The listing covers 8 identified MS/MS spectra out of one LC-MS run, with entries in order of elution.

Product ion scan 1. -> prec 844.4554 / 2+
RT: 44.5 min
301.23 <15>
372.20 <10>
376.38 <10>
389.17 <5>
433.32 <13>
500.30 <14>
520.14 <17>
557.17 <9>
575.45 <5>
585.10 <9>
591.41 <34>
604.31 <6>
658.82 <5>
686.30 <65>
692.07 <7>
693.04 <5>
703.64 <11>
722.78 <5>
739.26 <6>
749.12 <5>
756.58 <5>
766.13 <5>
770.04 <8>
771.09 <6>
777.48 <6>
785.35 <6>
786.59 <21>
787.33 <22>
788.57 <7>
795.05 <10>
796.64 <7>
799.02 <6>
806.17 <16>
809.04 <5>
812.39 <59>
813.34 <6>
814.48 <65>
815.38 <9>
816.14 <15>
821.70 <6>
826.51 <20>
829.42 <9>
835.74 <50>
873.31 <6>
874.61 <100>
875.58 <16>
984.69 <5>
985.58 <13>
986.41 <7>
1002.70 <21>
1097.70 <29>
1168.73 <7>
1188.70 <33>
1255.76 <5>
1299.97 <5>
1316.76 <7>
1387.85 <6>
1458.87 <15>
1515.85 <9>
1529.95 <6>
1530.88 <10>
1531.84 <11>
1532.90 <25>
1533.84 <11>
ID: (+229.16)-AAQGEQPGEASGK(+229.16)
Match probability: 99%
Precursor error: +1.2 ppm
Matched intensity: 56%
Bonds covered: 10 of 12
Organism: Paratrimastix pyriformis
Measured neutral mass: 1686.896 Da
Peaks accounted for: y7 (874.61); b6 (814.48); b5 (686.30); precursor-H2O^2 (835.74); y4 (591.41); y10 (1188.70); b9 (1097.70); y8 (1002.70); y7 isotope (875.58); b1 (301.23); b3 (500.30); y8-NH3 (985.58); y2 (433.32); y1 (376.38); b2 (372.20); b6 isotope (815.38); b10 (1168.73); y11 (1316.76); y8-NH3 isotope (986.41); y12 (1387.85); y6 (777.48); y6^2 (389.17); y8-H2O (984.69); y11^2 (658.82); b11 (1255.76)

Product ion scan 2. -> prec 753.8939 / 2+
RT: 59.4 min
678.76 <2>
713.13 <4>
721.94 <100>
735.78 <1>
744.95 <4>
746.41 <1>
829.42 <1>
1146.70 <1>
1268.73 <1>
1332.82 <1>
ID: (+229.16)-TAM(+15.99)ENQIIGER
Match probability: 90%
Precursor error: +1.4 ppm
Matched intensity: 5%
Bonds covered: 2 of 10
Organism: Paratrimastix pyriformis
Measured neutral mass: 1505.773 Da
Peaks accounted for: precursor-H2O^2 (744.95); b8 (1146.70); b10 (1332.82)

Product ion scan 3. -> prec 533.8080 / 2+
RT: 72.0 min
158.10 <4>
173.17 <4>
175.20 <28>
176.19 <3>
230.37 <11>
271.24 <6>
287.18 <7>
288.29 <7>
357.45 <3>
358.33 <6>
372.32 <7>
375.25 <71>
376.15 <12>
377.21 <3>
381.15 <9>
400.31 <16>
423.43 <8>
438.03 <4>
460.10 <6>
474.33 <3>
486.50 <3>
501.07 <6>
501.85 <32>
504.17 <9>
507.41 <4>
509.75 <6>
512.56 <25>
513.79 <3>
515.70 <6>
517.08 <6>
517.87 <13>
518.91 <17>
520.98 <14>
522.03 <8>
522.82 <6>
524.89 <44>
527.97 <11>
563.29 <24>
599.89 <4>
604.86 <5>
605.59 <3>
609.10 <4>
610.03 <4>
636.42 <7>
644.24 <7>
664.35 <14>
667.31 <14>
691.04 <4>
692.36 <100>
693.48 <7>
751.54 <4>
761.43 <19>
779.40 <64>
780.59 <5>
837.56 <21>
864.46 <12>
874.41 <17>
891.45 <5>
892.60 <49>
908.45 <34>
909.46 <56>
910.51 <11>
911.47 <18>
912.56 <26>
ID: (+229.16)-GLYESLR
Match probability: 99%
Precursor error: -0.7 ppm
Matched intensity: 55%
Bonds covered: 6 of 6
Organism: Paratrimastix pyriformis
Measured neutral mass: 1065.601 Da
Peaks accounted for: b4 (692.36); y3 (375.25); b5 (779.40); b6 (892.60); precursor-H2O^2 (524.89); y1 (175.20); b3 (563.29); b5-H2O (761.43); b6-H2O (874.41); b2 (400.31); y5 (667.31); a4 (664.35); y3 isotope (376.15); a6 (864.46); y4 (504.17); a2 (372.32); b4 isotope (693.48); y2 (288.29); b1 (287.18); y2-NH3 (271.24); b5 isotope (780.59); y1-NH3 (158.10)

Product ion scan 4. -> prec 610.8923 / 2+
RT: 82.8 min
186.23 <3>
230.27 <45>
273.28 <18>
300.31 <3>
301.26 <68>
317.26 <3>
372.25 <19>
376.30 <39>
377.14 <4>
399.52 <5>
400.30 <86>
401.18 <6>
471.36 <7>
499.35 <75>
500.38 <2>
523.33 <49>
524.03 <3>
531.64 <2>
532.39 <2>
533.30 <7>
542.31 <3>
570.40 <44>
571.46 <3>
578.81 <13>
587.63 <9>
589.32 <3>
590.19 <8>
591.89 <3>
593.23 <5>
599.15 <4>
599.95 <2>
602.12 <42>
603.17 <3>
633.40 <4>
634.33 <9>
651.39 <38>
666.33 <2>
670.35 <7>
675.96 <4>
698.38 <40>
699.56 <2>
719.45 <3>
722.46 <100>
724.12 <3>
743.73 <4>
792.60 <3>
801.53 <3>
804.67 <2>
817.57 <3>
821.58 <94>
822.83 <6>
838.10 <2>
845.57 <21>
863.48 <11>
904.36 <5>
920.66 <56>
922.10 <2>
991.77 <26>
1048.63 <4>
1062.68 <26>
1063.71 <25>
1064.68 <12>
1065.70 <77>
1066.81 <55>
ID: (+229.16)-AVVAQFK(+229.16)
Match probability: 99%
Precursor error: +0.5 ppm
Matched intensity: 67%
Bonds covered: 6 of 6
Organism: Paratrimastix pyriformis
Measured neutral mass: 1219.770 Da
Peaks accounted for: y4 (722.46); y5 (821.58); b2 (400.30); b3 (499.35); b1 (301.26); y6 (920.66); y2 (523.33); b4 (570.40); precursor-H2O^2 (602.12); b5 (698.38); y1 (376.30); y3 (651.39); b6 (845.57); a2 (372.25); a1 (273.28); y3-NH3 (634.33); a3 (471.36); b2 isotope (401.18); y3-H2O (633.40); y1 isotope (377.14); a6 (817.57); b4 isotope (571.46); b3 isotope (500.38); b5 isotope (699.56)

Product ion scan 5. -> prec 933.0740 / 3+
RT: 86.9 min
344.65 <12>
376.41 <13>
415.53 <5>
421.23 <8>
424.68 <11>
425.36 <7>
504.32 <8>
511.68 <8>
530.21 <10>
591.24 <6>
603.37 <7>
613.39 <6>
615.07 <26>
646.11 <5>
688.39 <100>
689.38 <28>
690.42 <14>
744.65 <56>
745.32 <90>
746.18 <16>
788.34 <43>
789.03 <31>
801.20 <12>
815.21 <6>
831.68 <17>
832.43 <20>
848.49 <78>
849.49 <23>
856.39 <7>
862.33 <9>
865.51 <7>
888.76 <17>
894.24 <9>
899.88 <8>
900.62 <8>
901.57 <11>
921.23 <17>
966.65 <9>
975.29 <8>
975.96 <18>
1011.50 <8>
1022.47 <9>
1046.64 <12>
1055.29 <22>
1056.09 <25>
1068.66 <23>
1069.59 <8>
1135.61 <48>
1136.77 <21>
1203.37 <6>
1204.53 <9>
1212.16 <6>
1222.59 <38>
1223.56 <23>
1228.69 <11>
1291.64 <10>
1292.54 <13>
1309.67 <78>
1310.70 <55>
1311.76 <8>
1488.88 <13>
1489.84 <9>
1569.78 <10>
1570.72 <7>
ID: (+229.16)-NADC(+57.02)GDC(+57.02)LSSPYC(+57.02)GYC(+57.02)PSQK(+229.16)
Match probability: 99%
Precursor error: -0.6 ppm
Matched intensity: 69%
Bonds covered: 13 of 19
Organism: Paratrimastix pyriformis
Measured neutral mass: 2796.200 Da
Peaks accounted for: y4 (688.39); y10^2 (745.32); y5 (848.49); b10 (1309.67); b10 isotope (1310.70); b8 (1135.61); y11^2 (788.34); b9 (1222.59); y4 isotope (689.38); y8^2 (615.07); y5 isotope (849.49); y7 (1068.66); b9 isotope (1223.56); b8 isotope (1136.77); y13^2 (888.76); y10 (1488.88); y1 (376.41); b16-H2O^2 (1046.64); y8 (1228.69); b10-H2O (1291.64); b12 (1569.78); b14^2 (894.24); y10 isotope (1489.84); b9-H2O (1204.53); b15-H2O^2 (966.65); b7 (1022.47); b6 (862.33); b15^2 (975.29); y7 isotope (1069.59); y2 (504.32); y6 (1011.50); b13-H2O^2 (856.39); b12 isotope (1570.72); b13^2 (865.51); b2 (415.53)

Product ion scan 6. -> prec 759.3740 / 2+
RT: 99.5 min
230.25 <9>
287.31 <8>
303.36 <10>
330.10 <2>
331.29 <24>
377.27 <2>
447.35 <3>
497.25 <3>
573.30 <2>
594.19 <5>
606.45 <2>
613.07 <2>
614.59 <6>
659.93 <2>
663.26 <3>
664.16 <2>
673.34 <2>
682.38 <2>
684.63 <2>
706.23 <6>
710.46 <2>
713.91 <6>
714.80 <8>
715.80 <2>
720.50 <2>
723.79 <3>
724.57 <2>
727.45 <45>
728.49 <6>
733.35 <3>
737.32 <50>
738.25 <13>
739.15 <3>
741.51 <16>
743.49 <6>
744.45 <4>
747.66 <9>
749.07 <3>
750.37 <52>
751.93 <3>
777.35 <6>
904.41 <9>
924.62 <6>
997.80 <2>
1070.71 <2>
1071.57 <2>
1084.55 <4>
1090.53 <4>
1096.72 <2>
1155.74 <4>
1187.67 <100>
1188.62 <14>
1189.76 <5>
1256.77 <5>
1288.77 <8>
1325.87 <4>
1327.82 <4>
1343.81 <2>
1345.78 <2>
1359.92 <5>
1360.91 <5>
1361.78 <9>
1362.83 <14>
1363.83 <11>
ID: (+229.16)-TPWYFC(+57.02)ATSR
Match probability: 99%
Precursor error: -0.1 ppm
Matched intensity: 47%
Bonds covered: 9 of 9
Organism: Paratrimastix pyriformis
Measured neutral mass: 1516.733 Da
Peaks accounted for: y9 (1187.67); precursor-H2O^2 (750.37); b1 (331.29); y6 (741.51); y9 isotope (1188.62); a1 (303.36); y7 (904.41); b3 (614.59); b5 (924.62); b4 (777.35); b8 (1256.77); b7 (1155.74); y8 (1090.53); b9-H2O (1325.87); b6 (1084.55); b9 (1343.81)

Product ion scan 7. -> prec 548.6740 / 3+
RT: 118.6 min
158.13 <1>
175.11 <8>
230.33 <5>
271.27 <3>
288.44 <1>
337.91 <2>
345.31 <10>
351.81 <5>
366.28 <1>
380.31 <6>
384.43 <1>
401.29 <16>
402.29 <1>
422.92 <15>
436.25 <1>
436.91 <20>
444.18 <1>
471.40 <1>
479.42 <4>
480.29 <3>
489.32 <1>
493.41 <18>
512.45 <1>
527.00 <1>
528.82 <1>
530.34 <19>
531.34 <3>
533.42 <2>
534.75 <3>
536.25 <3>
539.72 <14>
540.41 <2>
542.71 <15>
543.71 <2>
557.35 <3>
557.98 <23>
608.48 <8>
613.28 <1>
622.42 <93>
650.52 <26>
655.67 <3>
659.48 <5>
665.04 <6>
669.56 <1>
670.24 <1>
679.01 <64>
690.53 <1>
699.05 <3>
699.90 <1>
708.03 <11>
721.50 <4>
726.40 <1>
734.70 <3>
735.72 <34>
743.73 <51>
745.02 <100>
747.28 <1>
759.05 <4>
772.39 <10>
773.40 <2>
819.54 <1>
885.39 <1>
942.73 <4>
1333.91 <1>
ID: (+229.16)-DK(+229.16)GILEELLR
Match probability: 99%
Precursor error: -1.3 ppm
Matched intensity: 58%
Bonds covered: 9 of 9
Organism: Paratrimastix pyriformis
Measured neutral mass: 1643.000 Da
Peaks accounted for: b7^2 (622.42); b8^2 (679.01); b9^2 (735.72); y9^2 (650.52); b6^2 (557.98); b4^2 (436.91); y4 (530.34); b5^2 (493.41); y3 (401.29); precursor-H2O^3 (542.71); b1 (345.31); y6 (772.39); y1 (175.11); b3^2 (380.31); b2^2 (351.81); y5 (659.48); y8 (942.73); y2-NH3 (271.27); y4 isotope (531.34); y6 isotope (773.40); y3 isotope (402.29)

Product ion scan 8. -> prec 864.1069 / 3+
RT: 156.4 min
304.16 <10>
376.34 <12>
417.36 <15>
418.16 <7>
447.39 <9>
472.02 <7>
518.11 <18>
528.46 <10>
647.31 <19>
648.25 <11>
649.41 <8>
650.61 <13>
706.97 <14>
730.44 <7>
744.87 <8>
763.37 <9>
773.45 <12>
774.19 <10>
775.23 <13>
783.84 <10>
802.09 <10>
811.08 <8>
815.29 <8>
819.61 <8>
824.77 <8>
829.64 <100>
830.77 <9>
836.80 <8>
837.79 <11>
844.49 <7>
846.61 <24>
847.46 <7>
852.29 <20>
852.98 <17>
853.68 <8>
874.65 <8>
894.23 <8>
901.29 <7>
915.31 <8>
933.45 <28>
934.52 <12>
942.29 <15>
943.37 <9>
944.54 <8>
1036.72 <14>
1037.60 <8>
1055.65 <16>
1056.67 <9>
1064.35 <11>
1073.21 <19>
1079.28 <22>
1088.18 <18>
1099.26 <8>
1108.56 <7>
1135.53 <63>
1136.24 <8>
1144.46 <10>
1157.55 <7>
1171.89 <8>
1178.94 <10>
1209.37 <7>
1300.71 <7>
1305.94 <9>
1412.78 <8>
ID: (+229.16)-EGQWVLLDEINMASQETLER
Match probability: 99%
Precursor error: +1.6 ppm
Matched intensity: 49%
Bonds covered: 12 of 19
Organism: Paratrimastix pyriformis
Measured neutral mass: 2589.299 Da
Peaks accounted for: b12^2 (829.64); b18-H2O^2 (1135.53); y8 (933.45); y5 (647.31); y18^2 (1088.18); y4 (518.11); b7 (1055.65); y3 (417.36); b10^2 (706.97); y6 (775.23); y8 isotope (934.52); y9 (1064.35); y5 isotope (648.25); b7^2 (528.46); y2 (304.16); b18^2 (1144.46); b7 isotope (1056.67); y14^2 (824.77); b10 (1412.78); y8-H2O (915.31); b4 (730.44); y7-H2O (844.49)

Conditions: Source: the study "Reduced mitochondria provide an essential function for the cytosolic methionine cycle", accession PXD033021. Sample source (organism): Paratrimastix pyriformis. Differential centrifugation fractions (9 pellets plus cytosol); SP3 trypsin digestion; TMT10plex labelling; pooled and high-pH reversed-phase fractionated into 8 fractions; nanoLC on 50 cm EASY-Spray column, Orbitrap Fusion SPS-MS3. Sample conditions: material: cells; tmt channels: differential centrifugation subcellular fractions (LOPIT). Protein cleavage by trypsin. Fragmentation by CID; spectra measured on Orbitrap Fusion. Fragment masses are of low resolution, good to about 0.5 m/z.